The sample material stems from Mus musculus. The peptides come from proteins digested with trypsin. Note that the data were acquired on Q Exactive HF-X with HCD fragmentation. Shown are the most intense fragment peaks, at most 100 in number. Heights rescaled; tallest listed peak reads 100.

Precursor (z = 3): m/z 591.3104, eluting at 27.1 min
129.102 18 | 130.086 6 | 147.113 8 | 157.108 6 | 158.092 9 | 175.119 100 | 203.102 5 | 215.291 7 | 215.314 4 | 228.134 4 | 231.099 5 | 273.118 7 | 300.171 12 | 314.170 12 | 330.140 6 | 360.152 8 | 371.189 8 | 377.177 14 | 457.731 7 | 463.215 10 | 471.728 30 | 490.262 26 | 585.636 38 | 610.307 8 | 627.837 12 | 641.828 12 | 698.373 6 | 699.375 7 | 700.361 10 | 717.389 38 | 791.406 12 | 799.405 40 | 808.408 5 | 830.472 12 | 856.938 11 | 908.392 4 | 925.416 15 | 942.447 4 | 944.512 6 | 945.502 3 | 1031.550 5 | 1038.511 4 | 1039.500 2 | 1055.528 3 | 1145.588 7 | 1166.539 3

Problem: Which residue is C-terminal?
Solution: Arginine, written R.

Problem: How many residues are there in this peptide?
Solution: Length: 15 residues.

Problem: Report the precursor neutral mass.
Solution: By the relation M = (m/z − 1.00728) × 3, M is 1770.909 Da.

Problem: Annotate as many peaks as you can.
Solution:
mz,ion
175.119,y1
377.177,y3
490.262,y4
717.389,y6
830.472,y7
944.512,y8
1031.550,y9
1145.588,y10
808.408,y14 2+
157.108,b2 2+
314.170,b5 2+
371.189,b6 2+
942.447,b8
471.728,b8 2+
1055.528,b9
641.828,b11 2+
698.373,b12 2+
799.405,b14 2+
158.092,y1-NH3
273.118,y2-NH3
360.152,y3-NH3
699.375,y6-H2O
700.361,y6-NH3
610.307,b5-NH3
925.416,b8-NH3
463.215,b8-NH3 2+
1038.511,b9-NH3
585.636,p-NH3 3+
228.134,internal-NI

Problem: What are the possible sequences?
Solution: RRANENSNIQVLSDR
Confidence: very strong

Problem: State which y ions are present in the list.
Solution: y1, y3, y4, y6, y7, y8, y9, y10 and y14.